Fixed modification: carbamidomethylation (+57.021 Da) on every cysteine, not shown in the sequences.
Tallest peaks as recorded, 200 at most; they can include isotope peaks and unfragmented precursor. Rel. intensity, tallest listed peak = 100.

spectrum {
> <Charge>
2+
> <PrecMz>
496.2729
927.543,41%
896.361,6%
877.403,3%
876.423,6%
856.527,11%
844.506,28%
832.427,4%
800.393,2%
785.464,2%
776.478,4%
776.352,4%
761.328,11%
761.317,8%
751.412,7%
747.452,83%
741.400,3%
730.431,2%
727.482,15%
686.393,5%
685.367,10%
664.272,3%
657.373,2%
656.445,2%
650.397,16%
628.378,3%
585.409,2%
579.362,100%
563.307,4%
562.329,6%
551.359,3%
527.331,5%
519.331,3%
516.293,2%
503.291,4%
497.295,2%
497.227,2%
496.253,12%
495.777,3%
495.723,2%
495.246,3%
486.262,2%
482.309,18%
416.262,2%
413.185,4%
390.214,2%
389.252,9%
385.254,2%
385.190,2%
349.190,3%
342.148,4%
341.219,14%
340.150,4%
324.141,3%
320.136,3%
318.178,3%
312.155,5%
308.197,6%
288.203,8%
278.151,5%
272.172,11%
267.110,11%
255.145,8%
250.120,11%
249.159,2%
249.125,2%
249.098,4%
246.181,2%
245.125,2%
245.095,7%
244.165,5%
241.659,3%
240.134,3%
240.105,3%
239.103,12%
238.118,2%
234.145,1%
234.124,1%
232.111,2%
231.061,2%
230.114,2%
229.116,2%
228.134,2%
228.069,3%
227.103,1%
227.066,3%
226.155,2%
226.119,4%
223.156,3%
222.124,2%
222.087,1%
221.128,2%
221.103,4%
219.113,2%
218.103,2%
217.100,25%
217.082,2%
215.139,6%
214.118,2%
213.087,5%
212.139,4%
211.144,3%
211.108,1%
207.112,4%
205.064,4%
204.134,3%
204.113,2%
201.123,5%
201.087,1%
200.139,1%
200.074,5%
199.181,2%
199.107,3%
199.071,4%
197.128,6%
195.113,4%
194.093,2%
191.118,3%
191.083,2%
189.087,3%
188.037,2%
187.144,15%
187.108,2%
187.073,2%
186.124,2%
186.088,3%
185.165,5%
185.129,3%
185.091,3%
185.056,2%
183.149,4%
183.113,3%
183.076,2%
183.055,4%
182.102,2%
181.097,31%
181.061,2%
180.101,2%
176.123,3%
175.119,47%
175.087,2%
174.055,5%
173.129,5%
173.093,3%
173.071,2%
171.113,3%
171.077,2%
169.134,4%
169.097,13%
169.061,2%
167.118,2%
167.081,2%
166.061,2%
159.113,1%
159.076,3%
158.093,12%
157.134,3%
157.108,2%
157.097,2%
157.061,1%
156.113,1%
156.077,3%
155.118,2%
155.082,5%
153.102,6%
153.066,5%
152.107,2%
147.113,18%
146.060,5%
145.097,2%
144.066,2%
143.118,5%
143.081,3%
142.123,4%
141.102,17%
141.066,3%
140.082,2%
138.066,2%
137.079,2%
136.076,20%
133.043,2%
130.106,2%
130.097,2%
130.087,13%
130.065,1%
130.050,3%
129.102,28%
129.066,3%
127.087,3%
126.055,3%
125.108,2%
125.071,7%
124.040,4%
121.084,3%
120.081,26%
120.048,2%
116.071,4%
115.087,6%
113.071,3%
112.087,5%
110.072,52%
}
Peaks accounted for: 175.119 -> y1 +R, 272.172 -> y2 +P, 385.254 -> y3 +I, 482.309 -> y4 +P, 241.659 -> y4++, 579.362 -> y5 +P, 650.397 -> y6 +A, 747.452 -> y7 +P, 844.506 -> y8 +P, 245.095 -> b2 +M[Oxidation]P, 342.148 -> b3 +P, 413.185 -> b4 +A, 157.108 -> y1-H2O, 158.093 -> y1-NH3, 255.145 -> y2-NH3, 730.431 -> y7-NH3, 181.097 -> b2-CH4SO, 278.151 -> b3-CH4SO, 324.141 -> b3-H2O, 349.190 -> b4-CH4SO, 120.048 -> a1, 217.100 -> a2, 385.190 -> a4, 308.197 -> internal PPI, 112.087 -> imm(R-NH3), 176.123 -> y1 iso1, 182.102 -> b2-CH4SO iso1, 218.103 -> a2 iso1
Ranking: {"M[Oxidation]PPAPPIPR": "99%"}
Modifications: oxidation on M1; Molecular formula: C45H74N12O11S; Calculated monoisotopic mass: 990.5321 Da; Mass error: -0.8 ppm; Matched intensity: 35%; Backbone bonds with an ion: 8 of 8; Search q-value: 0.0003; Protein: KH domain-containing, RNA-binding, signal transduction-associated protein 2 isoform X1 (LOC118277122, A0A9R0DFV0); Protein positions: 264-272; Observed mass: 990.531 Da

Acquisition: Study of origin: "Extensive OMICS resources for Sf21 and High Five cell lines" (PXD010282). Species in the dataset: Spodoptera frugiperda and Trichoplusia ni. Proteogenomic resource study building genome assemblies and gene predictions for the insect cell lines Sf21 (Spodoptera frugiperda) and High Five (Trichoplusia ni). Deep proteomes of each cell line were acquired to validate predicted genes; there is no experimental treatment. Recorded for this sample: strain: Sf21; material: cells; extract: tryptic peptides, high pH reversed-phase prefractionated; method: MaxQuant Andromeda peak list, HCD FTMS. Digestion: trypsin. Note that fragments of known charge are reported as if singly charged.